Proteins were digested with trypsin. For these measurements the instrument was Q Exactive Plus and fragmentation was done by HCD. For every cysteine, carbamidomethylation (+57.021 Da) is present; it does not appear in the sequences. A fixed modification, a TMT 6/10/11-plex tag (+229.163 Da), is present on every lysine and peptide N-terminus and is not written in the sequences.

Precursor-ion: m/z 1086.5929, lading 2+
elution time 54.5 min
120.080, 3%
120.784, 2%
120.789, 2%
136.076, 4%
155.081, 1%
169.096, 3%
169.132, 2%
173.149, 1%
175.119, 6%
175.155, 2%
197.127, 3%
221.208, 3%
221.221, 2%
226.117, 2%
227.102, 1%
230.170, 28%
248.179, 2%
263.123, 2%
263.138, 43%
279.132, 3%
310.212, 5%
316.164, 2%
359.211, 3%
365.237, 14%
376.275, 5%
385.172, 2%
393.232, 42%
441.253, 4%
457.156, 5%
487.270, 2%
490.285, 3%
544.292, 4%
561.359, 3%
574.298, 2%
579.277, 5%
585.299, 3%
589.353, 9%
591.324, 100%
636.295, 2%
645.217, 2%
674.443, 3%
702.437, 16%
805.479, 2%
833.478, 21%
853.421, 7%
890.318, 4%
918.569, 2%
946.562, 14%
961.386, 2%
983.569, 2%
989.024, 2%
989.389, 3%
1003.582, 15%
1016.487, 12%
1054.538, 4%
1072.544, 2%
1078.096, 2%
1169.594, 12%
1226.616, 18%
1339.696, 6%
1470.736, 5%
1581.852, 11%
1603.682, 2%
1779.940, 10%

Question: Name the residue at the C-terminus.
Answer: Arginine (R)

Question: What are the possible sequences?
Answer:
* YPVLMIGPPPTADPAFTR, probability 0.99

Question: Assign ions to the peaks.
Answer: 175.119 is y1, 591.324 is y5, 1072.544 is y10, 1169.594 is y11, 585.299 is y11²⁺, 1226.616 is y12, 1339.696 is y13, 1470.736 is y14, 1779.940 is y17, 393.232 is b1, 490.285 is b2, 589.353 is b3, 702.437 is b4, 833.478 is b5, 946.562 is b6, 1003.582 is b7, 1581.852 is b13, 574.298 is y5-NH3, 1054.538 is y10-H2O, 365.237 is a1, 561.359 is a3, 674.443 is a4, 805.479 is a5, 918.569 is a6, 155.081 is GP internal, 169.096 is PA internal, 169.132 is PV-CO internal, 197.127 is PV internal, 310.212 is PVL internal, 316.164 is PAF internal, 385.172 is PTAD internal, 441.253 is PVLM internal, 579.277 is PPPTAD internal, 120.080 is Imm-F, 136.076 is Imm-Y, 230.170 is intact tag

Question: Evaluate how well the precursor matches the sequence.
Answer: The calculated value is m/z 1086.5899, and the resulting error is +2.8 ppm.

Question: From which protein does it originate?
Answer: SGNH hydrolase-type esterase domain-containing protein (E8L03_08390, A0ABX6NFY7), residues 112 to 129; it is shared, with other genes numbering 1.

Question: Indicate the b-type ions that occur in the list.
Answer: b1, b2, b3, b4, b5, b6, b7 and b13.